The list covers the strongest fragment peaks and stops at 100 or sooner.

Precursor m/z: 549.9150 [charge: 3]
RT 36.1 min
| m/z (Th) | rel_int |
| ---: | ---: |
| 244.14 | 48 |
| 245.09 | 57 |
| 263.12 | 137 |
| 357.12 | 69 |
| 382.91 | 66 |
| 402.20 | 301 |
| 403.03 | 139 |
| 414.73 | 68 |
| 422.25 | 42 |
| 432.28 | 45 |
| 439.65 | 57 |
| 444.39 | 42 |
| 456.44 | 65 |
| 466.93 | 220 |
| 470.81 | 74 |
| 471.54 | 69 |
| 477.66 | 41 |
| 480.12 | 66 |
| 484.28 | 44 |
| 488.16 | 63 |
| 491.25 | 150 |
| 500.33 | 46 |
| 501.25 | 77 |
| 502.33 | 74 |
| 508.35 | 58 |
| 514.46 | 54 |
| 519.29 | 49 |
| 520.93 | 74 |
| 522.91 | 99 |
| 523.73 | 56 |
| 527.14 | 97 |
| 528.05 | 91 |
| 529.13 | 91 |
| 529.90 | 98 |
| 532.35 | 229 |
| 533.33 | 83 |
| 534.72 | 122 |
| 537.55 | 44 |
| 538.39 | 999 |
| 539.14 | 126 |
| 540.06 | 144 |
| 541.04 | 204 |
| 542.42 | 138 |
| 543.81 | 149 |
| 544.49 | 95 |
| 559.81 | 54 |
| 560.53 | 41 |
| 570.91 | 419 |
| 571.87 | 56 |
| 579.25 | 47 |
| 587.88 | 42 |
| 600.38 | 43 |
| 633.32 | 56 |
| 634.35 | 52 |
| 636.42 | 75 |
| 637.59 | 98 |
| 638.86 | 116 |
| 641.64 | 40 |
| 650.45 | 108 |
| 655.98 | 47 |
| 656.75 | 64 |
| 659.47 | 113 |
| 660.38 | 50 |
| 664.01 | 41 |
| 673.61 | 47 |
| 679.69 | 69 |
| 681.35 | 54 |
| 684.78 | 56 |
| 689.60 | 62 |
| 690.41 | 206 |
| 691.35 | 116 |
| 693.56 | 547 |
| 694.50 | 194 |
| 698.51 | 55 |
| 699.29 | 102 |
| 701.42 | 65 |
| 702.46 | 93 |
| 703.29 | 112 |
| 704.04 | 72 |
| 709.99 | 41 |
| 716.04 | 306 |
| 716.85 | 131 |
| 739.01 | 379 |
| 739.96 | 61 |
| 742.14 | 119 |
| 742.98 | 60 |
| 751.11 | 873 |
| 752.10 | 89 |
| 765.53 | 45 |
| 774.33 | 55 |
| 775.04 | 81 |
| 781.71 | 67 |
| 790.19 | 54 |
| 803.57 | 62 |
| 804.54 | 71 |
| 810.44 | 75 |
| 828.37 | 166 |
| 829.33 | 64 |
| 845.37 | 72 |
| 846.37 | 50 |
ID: NEIVAYIEAHMNDE
Confidence: 0.99
PTMs: none
Monoisotopic mass: 1646.7246 Da
Explained intensity: 35%
Bonds covered: 9 of 13
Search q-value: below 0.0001
Precursor neutral mass: 1646.723 Da
Order not fixed by the main ion series: N1-E2, V4-A5, A9-H10, M11-N12
Interpreted peaks: {"y2": 263.12, "y6": 716.04, "y7": 845.37, "y12^2": 703.29, "b2": 244.14, "b3": 357.12, "b5": 527.14, "b6": 690.41, "b7": 803.57, "b7^2": 402.20, "b8^2": 466.93, "b10^2": 570.91, "b12^2": 693.56, "b13^2": 751.11, "y4-17": 491.25, "y6-17": 699.29, "b6 isotope": 691.35, "y6 isotope": 716.85, "y7 isotope": 846.37}

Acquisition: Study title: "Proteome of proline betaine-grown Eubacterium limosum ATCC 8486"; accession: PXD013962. The sample derives from Eubacterium limosum. The study asks which enzymes let the human gut acetogen Eubacterium limosum demethylate proline betaine to N-methyl proline. Cells grown on defined medium with proline betaine were profiled by proteomics, and the proteomes were compared with lactate-grown cells to find the proline betaine:tetrahydrofolate methyltransferase system. Conditions of this sample: strain: ATCC 8486; material: cells; medium: defined medium with 50 mM proline betaine; treatment: growth substrate proline betaine. Digestion enzyme: trypsin. MS/MS acquired on Orbitrap Fusion. Fragment masses are of low resolution, good to about 0.5 m/z.